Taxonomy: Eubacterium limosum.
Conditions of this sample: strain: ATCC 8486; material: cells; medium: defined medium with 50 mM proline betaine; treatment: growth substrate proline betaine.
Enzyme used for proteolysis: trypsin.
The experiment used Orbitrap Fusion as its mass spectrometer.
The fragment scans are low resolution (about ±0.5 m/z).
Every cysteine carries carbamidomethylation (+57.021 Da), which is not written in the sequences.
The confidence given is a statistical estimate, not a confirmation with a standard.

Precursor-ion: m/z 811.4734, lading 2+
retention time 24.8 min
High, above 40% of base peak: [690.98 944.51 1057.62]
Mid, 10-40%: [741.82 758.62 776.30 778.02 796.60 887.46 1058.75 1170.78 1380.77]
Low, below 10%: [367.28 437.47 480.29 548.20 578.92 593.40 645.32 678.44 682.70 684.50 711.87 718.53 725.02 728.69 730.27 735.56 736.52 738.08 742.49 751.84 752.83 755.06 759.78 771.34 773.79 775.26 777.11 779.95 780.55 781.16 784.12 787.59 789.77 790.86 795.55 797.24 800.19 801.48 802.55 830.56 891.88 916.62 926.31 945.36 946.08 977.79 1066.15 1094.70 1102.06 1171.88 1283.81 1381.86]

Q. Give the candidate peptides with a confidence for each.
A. IKPLIIGGGQENNLR (0.99)

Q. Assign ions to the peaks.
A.
645.32	y5
830.56	y7
887.46	y8
944.51	y9
1057.62	y10
1170.78	y11
1283.81	y12
1380.77	y13
690.98	y13^2
755.06	y14^2
678.44	b6
735.56	b7
977.79	b10
718.53	b7-NH3
945.36	y9 isotope
1058.75	y10 isotope
1171.88	y11 isotope
1381.86	y13 isotope

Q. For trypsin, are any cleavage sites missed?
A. No site was missed.

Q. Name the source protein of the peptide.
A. cysteine desulfurase (PTZ04_11895, A0ABT5UPT0), residues 224 to 238 (shared; other genes: 2).

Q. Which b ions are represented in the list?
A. b6, b7 and b10.

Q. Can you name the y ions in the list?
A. y5, y7, y8, y9, y10, y11, y12, y13 and y14.